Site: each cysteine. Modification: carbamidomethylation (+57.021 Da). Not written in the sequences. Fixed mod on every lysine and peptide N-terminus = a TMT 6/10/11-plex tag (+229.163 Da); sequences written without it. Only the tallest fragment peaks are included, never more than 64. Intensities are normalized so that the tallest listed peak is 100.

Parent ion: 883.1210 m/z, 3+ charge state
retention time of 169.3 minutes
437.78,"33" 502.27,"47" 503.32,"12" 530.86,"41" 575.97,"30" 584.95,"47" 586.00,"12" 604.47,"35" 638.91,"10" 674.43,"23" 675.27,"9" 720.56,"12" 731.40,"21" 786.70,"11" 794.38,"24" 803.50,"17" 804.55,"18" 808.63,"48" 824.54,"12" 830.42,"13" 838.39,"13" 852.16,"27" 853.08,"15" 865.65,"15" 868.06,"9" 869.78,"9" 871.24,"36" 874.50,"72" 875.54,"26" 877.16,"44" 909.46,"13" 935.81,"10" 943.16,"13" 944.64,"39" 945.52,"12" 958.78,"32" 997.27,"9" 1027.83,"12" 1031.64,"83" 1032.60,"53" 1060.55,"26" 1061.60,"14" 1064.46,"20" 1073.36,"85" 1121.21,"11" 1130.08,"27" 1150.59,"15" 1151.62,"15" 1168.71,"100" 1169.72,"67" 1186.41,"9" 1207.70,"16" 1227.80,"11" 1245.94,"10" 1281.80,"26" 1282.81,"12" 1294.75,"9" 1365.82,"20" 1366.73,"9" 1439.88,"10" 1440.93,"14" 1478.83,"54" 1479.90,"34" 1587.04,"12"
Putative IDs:
  DSATAQAWFSAIHSNVNDLLTR as its M+1 isotope [85%]
  other [15%]
Mods: only the fixed ones | Formula: C113[13C]4H181N32[15N]O37 | Backbone bonds with an ion: 14 of 21 | Residues whose order the peaks leave open: D1-T4, A5-Q6, N17-D18, T21-R22
Assigned peaks: y4+ (502.27) | y6+ (731.40) | y7+ (830.42) | y8+ (944.64) | y9+ (1031.64) | y10+ (1168.71) | y10++ (584.95) | y11+ (1281.80) | y13+ (1439.88) | y13++ (720.56) | y14+ (1587.04) | y14++ (794.38) | b4+ (604.47) | b6+ (803.50) | b7+ (874.50) | b7++ (437.78) | b8+ (1060.55) | b8++ (530.86) | b9+ (1207.70) | b10+ (1294.75) | b11+ (1365.82) | b12+ (1478.83) | b13++ (808.63) | b14++ (852.16) | b16++ (958.78) | b18++ (1073.36) | b20++ (1186.41) | y10-H2O+ (1150.59) | b11-H2O++ (674.43) | b21-H2O++ (1227.80) | y21++ or y10-NH3+ (1151.62) | prec-H2O+++ (877.16) | b7+ isotope (875.54) | y8+ isotope (945.52) | y9+ isotope (1032.60) | b8+ isotope (1061.60) | y10+ isotope (1169.72) | y11+ isotope (1282.81) | b11+ isotope (1366.73) | b12+ isotope (1479.90)

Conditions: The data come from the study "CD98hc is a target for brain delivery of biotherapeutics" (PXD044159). This one is from Homo sapiens. The digesting enzyme was trypsin. These are CID spectra acquired on Orbitrap Fusion. Fragments were measured at unit resolution, so match them within 0.5 m/z.